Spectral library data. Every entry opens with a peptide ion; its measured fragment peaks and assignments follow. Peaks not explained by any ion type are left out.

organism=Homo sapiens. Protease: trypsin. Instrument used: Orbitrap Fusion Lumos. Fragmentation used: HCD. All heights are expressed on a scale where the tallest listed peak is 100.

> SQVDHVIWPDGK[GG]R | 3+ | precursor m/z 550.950
• (159.091) 55 (immonium W)
• (175.118) 23 (y1)
• (315.170) 21 (b3)
• (343.681) 24 (y5++)
• (474.279) 47 (y3)
• (589.304) 29 (y4)
• (666.324) 27 (b6)
• (686.361) 100 (y5)
• (779.400) 57 (b7)
• (872.436) 47 (y6)
Certainty: 99%

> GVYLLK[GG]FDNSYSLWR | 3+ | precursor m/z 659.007
• (157.098) 8 (b2)
• (175.119) 16 (y1)
• (249.159) 27 (internal YL-CO)
• (277.155) 24 (internal YL)
• (320.160) 48 (b3)
• (356.229) 14 (internal LK[GG])
• (361.199) 18 (y2)
• (390.212) 5 (internal K[GG]F)
• (433.245) 14 (b4)
• (469.315) 11 (internal LLK[GG])
• (474.282) 14 (y3)
• (503.299) 6 (internal LK[GG]F)
• (561.315) 55 (y4)
• (706.337) 10 (y10-H2O++)
• (715.348) 38 (y10++)
• (724.379) 40 (y5)
• (763.380) 6 (y11-NH3++)
• (771.891) 26 (y11++)
• (811.408) 25 (y6)
• (828.434) 10 (y12++)
• (909.962) 12 (y13++)
• (925.454) 23 (y7)
• (1023.460) 6 (y8-NH3)
• (1040.477) 53 (y8)
• (1169.527) 6 (y9-H2O)
• (1170.524) 11 (y9-NH3)
• (1187.547) 100 (y9)
• (1429.675) 14 (y10)
Certainty: 99%

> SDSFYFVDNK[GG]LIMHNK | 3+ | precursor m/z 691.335
• (175.071) 15 (a2)
• (203.066) 48 (b2)
• (261.158) 23 (y2)
• (272.088) 33 (b3-H2O)
• (283.144) 40 (internal FY-CO)
• (290.098) 32 (b3)
• (311.139) 30 (internal FY)
• (398.216) 28 (y3)
• (529.255) 20 (y4)
• (556.313) 16 (y8++)
• (613.825) 23 (y9++)
• (642.344) 38 (y5)
• (663.354) 39 (y10++)
• (728.370) 22 (y11-NH3++)
• (736.888) 74 (y11++)
• (755.424) 29 (y6)
• (818.421) 100 (y12++)
• (935.466) 23 (y14++)
• (935.972) 30 (y14++ iso1)
• (1111.592) 17 (y8)
• (1226.626) 47 (y9)
• (1325.685) 26 (y10)
Certainty: 99%

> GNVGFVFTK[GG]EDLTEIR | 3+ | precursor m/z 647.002
• (155.045) 26 (b2-NH3)
• (172.071) 99 (b2)
• (175.119) 16 (y1)
• (177.102) 11 (internal GF-CO)
• (205.097) 16 (internal GF)
• (219.149) 16 (internal FV-CO)
• (243.144) 10 (a3)
• (247.144) 15 (internal FV)
• (249.123) 6 (internal FT)
• (254.113) 6 (b3-NH3)
• (271.140) 23 (b3)
• (288.203) 35 (y2)
• (304.165) 42 (internal VGF)
• (311.135) 30 (b4-NH3)
• (328.163) 11 (b4)
• (344.192) 6 (internal TK[GG])
• (372.189) 5 (internal K[GG]E)
• (417.246) 16 (y3)
• (458.203) 17 (b5-NH3)
• (473.238) 6 (internal TK[GG]E)
• (491.263) 9 (internal FTK[GG])
• (518.293) 49 (y4)
• (557.274) 10 (b6-NH3)
• (559.296) 29 (y8++)
• (600.816) 11 (y9-H2O++)
• (609.819) 43 (y9++)
• (631.377) 43 (y5)
• (674.349) 18 (y10-H2O++)
• (683.352) 59 (y10++)
• (723.882) 10 (y11-H2O++)
• (732.887) 24 (y11++)
• (746.404) 64 (y6)
• (806.415) 7 (y12++)
• (825.919) 9 (y13-H2O++)
• (834.931) 19 (y13++)
• (857.433) 10 (y7-H2O)
• (875.445) 100 (y7)
• (884.469) 9 (y14++)
• (1117.578) 56 (y8)
• (1200.612) 7 (y9-H2O)
• (1218.627) 72 (y9)
• (1347.678) 8 (y10-H2O)
• (1365.690) 62 (y10)
Certainty: 99%